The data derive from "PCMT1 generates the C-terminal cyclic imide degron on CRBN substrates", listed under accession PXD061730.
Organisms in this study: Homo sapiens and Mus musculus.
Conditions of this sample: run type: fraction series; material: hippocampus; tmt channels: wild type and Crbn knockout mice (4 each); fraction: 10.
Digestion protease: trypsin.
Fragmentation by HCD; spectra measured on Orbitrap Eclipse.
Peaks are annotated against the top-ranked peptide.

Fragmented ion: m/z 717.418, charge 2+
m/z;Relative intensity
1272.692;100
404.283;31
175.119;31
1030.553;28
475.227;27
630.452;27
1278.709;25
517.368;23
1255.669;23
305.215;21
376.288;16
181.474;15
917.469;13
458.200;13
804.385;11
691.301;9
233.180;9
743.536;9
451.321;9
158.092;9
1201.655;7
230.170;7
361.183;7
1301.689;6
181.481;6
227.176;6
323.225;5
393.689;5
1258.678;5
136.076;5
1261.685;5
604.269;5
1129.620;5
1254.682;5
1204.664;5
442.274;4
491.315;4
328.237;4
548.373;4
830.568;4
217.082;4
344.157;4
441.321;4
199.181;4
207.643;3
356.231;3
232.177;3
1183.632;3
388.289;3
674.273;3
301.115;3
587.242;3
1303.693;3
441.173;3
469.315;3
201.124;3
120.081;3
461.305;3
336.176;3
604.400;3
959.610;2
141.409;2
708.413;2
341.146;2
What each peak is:
| m/z | ion |
|---|---|
| 175.119 | y1 +R |
| 361.183 | y3 +GE |
| 475.227 | y4 +N |
| 604.269 | y5 +E |
| 691.301 | y6 +S |
| 804.385 | y7 +L |
| 917.469 | y8 +L |
| 1030.553 | y9 +L |
| 404.283 | b1 +[TMTpro]-V |
| 517.368 | b2 +L |
| 630.452 | b3 +L |
| 743.536 | b4 +L |
| 830.568 | b5 +S |
| 959.610 | b6 +E |
| 158.092 | y1-17 |
| 344.157 | y3-17 |
| 458.200 | y4-17 |
| 587.242 | y5-17 |
| 674.273 | y6-17 |
| 393.689 | y7-18^2 |
| 376.288 | a1 |
| 708.413 | prec-18^2 |
| 199.181 | internal-LL-28 |
| 201.124 | internal-LS |
| 217.082 | internal-SE |
| 227.176 | internal-LL |
| 301.115 | internal-ENG |
| 305.215 | cleaved tag |
ID: [TMTpro]-VLLLSENGER
Probability correct: 99%
Runners-up: none
Modified residues: a TMTpro tag on the N-terminus
Elemental formula: C56[13C]7H109N15[15N]2O20
Monoisotopic mass: 1432.8210 Da
Intensity explained: 52%
Bond coverage: 8 of 9
Protein: Calmin (Clmn, Q8C5W0)
Residues: 325-334
Measured neutral mass: 1432.821 Da